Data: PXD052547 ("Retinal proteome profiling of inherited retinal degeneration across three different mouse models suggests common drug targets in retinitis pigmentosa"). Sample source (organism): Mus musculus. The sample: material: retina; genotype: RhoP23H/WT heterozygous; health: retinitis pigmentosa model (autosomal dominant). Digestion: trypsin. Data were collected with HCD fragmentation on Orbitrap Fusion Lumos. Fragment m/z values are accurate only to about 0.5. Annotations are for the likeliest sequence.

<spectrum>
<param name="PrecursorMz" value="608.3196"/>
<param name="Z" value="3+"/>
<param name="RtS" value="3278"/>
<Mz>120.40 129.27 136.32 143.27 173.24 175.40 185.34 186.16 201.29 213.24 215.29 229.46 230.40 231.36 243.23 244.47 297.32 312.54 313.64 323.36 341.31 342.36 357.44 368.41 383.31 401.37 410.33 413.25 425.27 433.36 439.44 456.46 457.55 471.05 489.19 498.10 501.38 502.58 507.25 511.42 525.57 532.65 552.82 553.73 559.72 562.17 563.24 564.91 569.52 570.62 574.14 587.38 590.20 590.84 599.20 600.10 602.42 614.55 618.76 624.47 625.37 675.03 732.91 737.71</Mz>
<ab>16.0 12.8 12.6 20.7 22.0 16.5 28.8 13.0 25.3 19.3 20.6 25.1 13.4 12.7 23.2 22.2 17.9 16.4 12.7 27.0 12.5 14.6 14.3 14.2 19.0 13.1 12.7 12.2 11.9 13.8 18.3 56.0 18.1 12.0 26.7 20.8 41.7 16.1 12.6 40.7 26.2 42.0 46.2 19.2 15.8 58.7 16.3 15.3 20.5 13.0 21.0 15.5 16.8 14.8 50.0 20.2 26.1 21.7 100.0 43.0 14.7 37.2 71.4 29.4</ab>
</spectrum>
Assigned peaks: y1+ 175.40 | y3+ 383.31 | y4+ 511.42 | y5+ 624.47 | y6+ 737.71 | y8++ 433.36 | y10++ 562.17 | y11++ 618.76 | y12++ 675.03 | b5+ 587.38 | b2-H2O+ 213.24 | y5+ isotope 625.37
Likeliest peptide: ETQDLIEQGALLQAHR selected as M+1 - low; ETQDLIEQ(deam)GALLQAHR - very low
Either deamidation, or the instrument picked a heavier isotope.
Protein match: Exocyst complex component 3 (Exoc3, Q6KAR6); Protein's organism: Mus musculus